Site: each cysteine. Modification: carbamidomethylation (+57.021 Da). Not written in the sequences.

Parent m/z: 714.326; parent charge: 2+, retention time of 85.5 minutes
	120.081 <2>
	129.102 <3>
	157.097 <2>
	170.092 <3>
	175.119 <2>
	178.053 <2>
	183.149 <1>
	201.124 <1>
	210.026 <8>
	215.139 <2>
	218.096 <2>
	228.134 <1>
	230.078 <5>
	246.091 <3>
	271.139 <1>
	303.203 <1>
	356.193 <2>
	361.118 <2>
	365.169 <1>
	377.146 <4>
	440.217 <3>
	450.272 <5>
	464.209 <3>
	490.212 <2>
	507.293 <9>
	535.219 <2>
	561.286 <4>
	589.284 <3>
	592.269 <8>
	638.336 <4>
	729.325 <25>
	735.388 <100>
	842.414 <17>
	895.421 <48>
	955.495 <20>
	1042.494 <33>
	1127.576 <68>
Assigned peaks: 303.20 -> y3, 450.27 -> y4, 507.29 -> y5, 638.34 -> y6, 735.39 -> y7, 895.42 -> y8, 1042.49 -> y9, 157.10 -> b2, 271.14 -> b3, 129.10 -> a2, 230.08 -> internal ND, 377.15 -> internal NDF, 490.21 -> internal PMGFG, 589.28 -> internal PMGFGV, 120.08 -> Imm-F
What it could be:
1. GVNDFCPMGFGVK [very high]
Calculated monoisotopic mass: 1426.6373 Da
Bond coverage: 9 of 12
Protein match: Biglycan (BGN, P21810)
Position in protein: 316-328

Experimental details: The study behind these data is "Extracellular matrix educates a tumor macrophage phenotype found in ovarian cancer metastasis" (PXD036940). The sample originates from Homo sapiens. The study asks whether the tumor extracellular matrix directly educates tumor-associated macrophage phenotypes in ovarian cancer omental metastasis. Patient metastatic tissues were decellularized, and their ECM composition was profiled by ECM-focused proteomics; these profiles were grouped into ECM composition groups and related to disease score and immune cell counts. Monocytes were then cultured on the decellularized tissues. Sample details: clinical group: ovarian cancer metastasis; extract: ECM enrichment, urea solubilization, trypsin digest. Protease: trypsin. Instrument = Q Exactive.